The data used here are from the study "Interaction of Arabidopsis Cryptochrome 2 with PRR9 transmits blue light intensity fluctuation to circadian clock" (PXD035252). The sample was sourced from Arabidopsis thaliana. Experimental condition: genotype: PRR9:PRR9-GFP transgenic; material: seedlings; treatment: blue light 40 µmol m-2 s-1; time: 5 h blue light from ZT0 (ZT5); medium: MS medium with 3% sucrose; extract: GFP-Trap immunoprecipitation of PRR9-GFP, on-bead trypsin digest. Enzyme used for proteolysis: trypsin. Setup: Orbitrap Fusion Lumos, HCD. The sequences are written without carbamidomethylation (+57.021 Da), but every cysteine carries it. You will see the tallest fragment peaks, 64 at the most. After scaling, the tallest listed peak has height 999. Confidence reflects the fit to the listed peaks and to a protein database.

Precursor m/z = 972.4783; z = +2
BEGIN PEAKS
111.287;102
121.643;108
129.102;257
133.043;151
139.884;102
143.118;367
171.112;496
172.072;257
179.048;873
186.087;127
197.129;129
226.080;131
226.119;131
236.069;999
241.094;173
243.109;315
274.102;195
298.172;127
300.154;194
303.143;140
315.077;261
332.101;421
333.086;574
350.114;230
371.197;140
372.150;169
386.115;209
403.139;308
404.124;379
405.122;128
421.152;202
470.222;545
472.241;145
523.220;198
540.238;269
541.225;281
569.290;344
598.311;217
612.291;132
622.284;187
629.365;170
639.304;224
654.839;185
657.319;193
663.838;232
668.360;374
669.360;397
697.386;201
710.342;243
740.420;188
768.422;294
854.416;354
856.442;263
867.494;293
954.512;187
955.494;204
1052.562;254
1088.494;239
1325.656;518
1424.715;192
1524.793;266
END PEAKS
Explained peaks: 179.048: y1+, 236.069: y2+, 350.114: y3+, 421.152: y4+, 1088.494: y11+, 171.112: b2+, 300.154: b3+, 657.319: b7+, 856.442: b9+, 1052.562: b11+, 1325.656: b14+, 1424.715: b15+, 332.101: y3-H2O+, 333.086: y3-NH3+, 403.139: y4-H2O+, 404.124: y4-NH3+, 540.238: b6-H2O+, 541.225: b6-NH3+, 639.304: b7-H2O+, 710.342: b8-H2O+, 143.118: a2+, 172.072: internal-NG, 186.087: internal-AN, 197.129: internal-PV, 243.109: internal-ANG, 274.102: internal-TGD, 372.150: internal-AENG, 470.222: internal-PVTGD, 569.290: internal-PVTGDV, 133.043: immonium C(cam)
Best hit: VAENGSVAKPVTGDVVANGC
Match confidence: 0.99
Other candidates: n/a
Mods: only the fixed ones; Formula: C80H134N24O30S; Calculated mass: 1942.9418 Da; Explained intensity: 61%; Backbone bonds with an ion: 11 of 19; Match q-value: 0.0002; Order not fixed by the main ion series: V1-A2, N4-V7, A8-K9, P10-V11, T12-D14